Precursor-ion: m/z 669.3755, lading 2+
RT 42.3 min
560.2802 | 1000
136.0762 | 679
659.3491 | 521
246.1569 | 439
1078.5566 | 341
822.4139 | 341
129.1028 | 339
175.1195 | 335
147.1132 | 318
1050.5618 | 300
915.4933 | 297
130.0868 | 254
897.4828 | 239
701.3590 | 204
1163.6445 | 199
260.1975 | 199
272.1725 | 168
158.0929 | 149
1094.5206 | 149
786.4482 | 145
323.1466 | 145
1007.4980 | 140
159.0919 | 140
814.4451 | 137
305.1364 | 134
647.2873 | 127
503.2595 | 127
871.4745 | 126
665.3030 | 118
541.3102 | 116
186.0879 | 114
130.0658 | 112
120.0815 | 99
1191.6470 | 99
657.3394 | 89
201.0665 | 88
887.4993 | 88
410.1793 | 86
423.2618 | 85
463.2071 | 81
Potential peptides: {"STIRENITYLK": "99%"}
Molecular formula: C59H100N16O19
Calculated mass: 1336.7351 Da
Mass error: +1.0 ppm
Share of listed intensity explained: 44%
Backbone bonds with an ion: 5 of 10
Fragment matches: {"147.1132": "y1 +K", "260.1975": "y2 +L", "423.2618": "y3 +Y", "701.3590": "b6", "814.4451": "b7 +I", "915.4933": "b8 +T", "1078.5566": "b9 +Y", "1191.6470": "b10 +L", "129.1028": "y1-H2O", "130.0868": "y1-NH3", "897.4828": "b8-H2O", "786.4482": "a7", "887.4993": "a8", "1050.5618": "a9", "1163.6445": "a10", "136.0762": "imm Y"}

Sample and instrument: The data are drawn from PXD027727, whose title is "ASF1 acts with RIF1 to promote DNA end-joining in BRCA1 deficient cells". Source organism: Homo sapiens. Sample details: strain: HEK293T; material: cells; genotype: SFB tag knock-in at endogenous RIF1 N-terminus; treatment: bait: SFB-RIF1; extract: soluble fraction, tandem affinity purification. Protein digestion was performed with trypsin. Acquisition details: instrument Q Exactive HF, fragmentation HCD.